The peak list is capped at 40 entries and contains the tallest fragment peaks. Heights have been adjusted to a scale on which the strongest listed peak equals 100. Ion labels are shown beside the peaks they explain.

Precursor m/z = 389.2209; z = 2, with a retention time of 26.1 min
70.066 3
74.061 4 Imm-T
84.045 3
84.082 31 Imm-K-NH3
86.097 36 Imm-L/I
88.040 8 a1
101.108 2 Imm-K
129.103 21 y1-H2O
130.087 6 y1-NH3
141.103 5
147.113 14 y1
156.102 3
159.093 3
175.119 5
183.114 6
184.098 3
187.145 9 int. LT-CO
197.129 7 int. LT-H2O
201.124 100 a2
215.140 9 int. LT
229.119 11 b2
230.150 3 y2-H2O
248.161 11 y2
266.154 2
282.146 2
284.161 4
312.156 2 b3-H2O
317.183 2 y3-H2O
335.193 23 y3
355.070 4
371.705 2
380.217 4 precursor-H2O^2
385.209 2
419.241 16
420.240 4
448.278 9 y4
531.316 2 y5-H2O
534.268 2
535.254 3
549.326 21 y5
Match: DLTLSTK
Certainty: probable, 90%
Modified residues: none; Chemical formula: C33H60N8O13; Precursor mass error: -0.9 ppm; Share of listed intensity explained: 83%; Backbone bonds with an ion: 5 of 6; Order not fixed by the main ion series: D1-L2

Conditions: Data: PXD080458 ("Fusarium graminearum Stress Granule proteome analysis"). The sample is from Fusarium graminearum. Proteins were proteolysed with trypsin. The peptides were measured on Q Exactive.